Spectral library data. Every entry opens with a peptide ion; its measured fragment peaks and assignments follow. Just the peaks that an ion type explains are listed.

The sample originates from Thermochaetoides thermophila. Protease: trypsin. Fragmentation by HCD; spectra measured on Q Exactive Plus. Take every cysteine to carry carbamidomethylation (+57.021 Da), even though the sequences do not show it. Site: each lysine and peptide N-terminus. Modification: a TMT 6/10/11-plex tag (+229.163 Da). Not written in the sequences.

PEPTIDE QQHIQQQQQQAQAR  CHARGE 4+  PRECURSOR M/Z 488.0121
101.07 Th, 20 "immonium Q"
110.07 Th, 44 "immonium H"
158.09 Th, 11 "y1-NH3"
175.12 Th, 34 "y1"
200.10 Th, 7 "internal QA"
229.13 Th, 13 "y2-NH3"
230.17 Th, 12 "cleaved tag"
246.16 Th, 23 "y2"
257.12 Th, 15 "internal QQ"
312.18 Th, 38 "b3²⁺"
357.19 Th, 19 "y3-NH3"
358.23 Th, 7 "b1"
368.72 Th, 31 "b4²⁺"
374.21 Th, 35 "y3"
424.23 Th, 17 "b5-NH3²⁺"
432.75 Th, 79 "b5²⁺"
445.25 Th, 100 "y4"
486.29 Th, 25 "b2"
496.78 Th, 63 "b6²⁺"
552.29 Th, 13 "b7-NH3²⁺"
556.28 Th, 24 "y5-NH3"
560.81 Th, 30 "b7²⁺"
573.31 Th, 59 "y5"
595.35 Th, 9 "a3"
616.32 Th, 7 "b8-NH3²⁺"
623.35 Th, 71 "b3"
624.84 Th, 10 "b8²⁺"
684.34 Th, 20 "y6-NH3"
701.37 Th, 27 "y6"
708.44 Th, 7 "a4"
736.43 Th, 41 "b4"
864.49 Th, 15 "b5"
Confidence in the match: very high, 99%

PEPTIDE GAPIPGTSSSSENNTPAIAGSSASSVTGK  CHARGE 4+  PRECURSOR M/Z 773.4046
141.10 Th, 4 "internal AP-CO"
155.08 Th, 3 "internal PG"
169.10 Th, 8 "internal AP"
216.10 Th, 3 "internal NT"
230.17 Th, 11 "cleaved tag"
238.12 Th, 3 "internal PGT-H2O"
256.13 Th, 5 "internal PGT"
282.18 Th, 5 "internal API"
353.22 Th, 3 "internal PAIA"
358.23 Th, 9 "b2"
376.28 Th, 12 "y1"
433.30 Th, 35 "y2"
455.28 Th, 6 "b3"
534.35 Th, 63 "y3"
540.37 Th, 14 "a4"
568.37 Th, 100 "b4"
633.41 Th, 14 "y4"
720.45 Th, 14 "y5"
722.45 Th, 5 "b6"
731.41 Th, 2 "y14²⁺"
807.48 Th, 19 "y6"
823.49 Th, 7 "b7"
878.52 Th, 5 "y7"
910.53 Th, 4 "b8"
965.55 Th, 4 "y8"
997.55 Th, 3 "b9"
1052.58 Th, 2 "y9"
1084.58 Th, 4 "b10"
1109.60 Th, 7 "y10"
1180.64 Th, 6 "y11"
1300.66 Th, 2 "b12"
Confidence in the match: very high, 99%

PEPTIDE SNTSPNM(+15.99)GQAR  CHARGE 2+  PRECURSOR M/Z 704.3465
158.09 Th, 1 "y1-NH3"
175.12 Th, 4 "y1"
229.13 Th, 1 "y2-NH3"
230.17 Th, 5 "cleaved tag"
246.16 Th, 1 "y2"
289.21 Th, 2 "a1"
317.20 Th, 2 "b1"
414.21 Th, 1 "y4-NH3"
431.24 Th, 3 "b2"
504.30 Th, 2 "a3"
532.29 Th, 3 "b3"
591.33 Th, 2 "a4"
619.33 Th, 8 "b4"
672.35 Th, 100 "precursor-CH4SO²⁺"
695.34 Th, 1 "precursor-H2O²⁺"
725.37 Th, 3 "y7-CH4SO"
802.43 Th, 5 "a6"
812.40 Th, 3 "b6-H2O"
830.42 Th, 3 "b6"
913.45 Th, 3 "y9-CH4SO"
970.48 Th, 1 "b8-CH4SO"
1027.49 Th, 3 "y10-CH4SO"
1098.53 Th, 2 "b9-CH4SO"
Confidence in the match: very high, 99%